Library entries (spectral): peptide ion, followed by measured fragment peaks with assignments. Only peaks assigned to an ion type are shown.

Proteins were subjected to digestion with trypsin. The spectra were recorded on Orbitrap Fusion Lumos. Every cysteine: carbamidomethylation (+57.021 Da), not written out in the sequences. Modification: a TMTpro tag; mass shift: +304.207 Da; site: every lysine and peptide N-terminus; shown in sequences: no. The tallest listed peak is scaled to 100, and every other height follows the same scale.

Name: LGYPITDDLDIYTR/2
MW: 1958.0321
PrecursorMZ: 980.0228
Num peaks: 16
305.215 16 whole tag
390.304 19 a1
418.297 54 b1
439.230 14 y3
475.319 49 b2
552.313 100 y4
610.388 38 a3
638.381 71 b3
667.343 13 y5
780.421 61 y6
895.450 56 y7
1111.526 15 y9
1179.628 17 b8
1321.663 94 y11
1407.732 20 b10
1541.740 42 y13
Reliability: almost certain, 99%